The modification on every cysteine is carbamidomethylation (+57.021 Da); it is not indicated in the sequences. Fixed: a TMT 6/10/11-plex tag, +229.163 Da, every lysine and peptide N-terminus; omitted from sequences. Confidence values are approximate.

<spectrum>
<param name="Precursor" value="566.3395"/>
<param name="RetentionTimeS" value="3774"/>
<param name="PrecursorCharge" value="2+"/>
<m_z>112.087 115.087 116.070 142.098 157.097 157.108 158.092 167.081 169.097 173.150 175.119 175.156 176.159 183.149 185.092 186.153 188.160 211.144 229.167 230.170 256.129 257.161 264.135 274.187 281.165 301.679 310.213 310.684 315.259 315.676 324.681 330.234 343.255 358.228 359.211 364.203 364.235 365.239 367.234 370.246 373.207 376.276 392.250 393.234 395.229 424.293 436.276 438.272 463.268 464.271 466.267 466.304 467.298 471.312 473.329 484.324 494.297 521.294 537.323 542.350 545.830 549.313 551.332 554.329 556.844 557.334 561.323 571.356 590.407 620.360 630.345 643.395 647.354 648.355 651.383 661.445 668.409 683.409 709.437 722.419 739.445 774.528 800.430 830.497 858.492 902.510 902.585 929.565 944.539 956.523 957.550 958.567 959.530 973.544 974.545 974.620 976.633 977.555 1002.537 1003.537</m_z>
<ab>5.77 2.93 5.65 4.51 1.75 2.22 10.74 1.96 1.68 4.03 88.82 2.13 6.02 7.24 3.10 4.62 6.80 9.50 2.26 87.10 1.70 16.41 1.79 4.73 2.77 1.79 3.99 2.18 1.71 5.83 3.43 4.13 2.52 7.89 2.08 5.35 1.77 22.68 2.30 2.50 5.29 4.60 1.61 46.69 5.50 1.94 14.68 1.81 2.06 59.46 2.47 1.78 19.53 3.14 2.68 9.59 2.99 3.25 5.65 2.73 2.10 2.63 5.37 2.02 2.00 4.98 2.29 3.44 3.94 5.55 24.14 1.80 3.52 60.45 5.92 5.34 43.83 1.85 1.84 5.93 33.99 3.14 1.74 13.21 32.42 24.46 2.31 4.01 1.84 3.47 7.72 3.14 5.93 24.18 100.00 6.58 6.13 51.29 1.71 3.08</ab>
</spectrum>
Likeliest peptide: YAPSPLVR
Probability: 0.99
Runners-up: none in contention
Chemical formula: C50[13C]4H87N12[15N]O13
Mass error: -0.6 ppm
Matched intensity: 62%
Bonds covered: 6 of 7
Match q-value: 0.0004
From protein: Glutamine--fructose-6-phosphate aminotransferase [isomerizing] (glmS, Q31QV3)
Location: 358-365
Organism: Synechococcus elongatus
Identified fragments:
112.087	imm. R-NH3
157.097	internal-PS-CO
157.108	y1-H2O
158.092	y1-NH3
167.081	internal-PS-H2O
169.097	internal-AP
175.119	y1
183.149	internal-PL-CO
185.092	internal-PS
211.144	internal-PL
230.170	intact tag
256.129	internal-APS
257.161	y2-NH3
274.187	y2
310.213	internal-PLV
365.239	a1
370.246	y3-NH3
393.234	b1
395.229	internal-PSPL
436.276	a2
464.271	b2
467.298	y4-NH3
484.324	y4
494.297	internal-PSPLV
554.329	y5-NH3
557.334	prec-H2O++
561.323	b3
571.356	y5
620.360	a4
630.345	b4-H2O
648.355	b4
651.383	y6-NH3
668.409	y6
722.419	y7-NH3
739.445	y7
830.497	a6
858.492	b6

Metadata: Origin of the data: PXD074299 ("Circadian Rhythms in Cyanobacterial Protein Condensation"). Origin (species): Synechococcus elongatus PCC 7942 = FACHB-805. Sample details: strain: PCC 7942; time: dusk; extract: soluble supernatant fraction. Proteins were digested with trypsin. Run on Orbitrap Fusion Lumos, fragmented with HCD.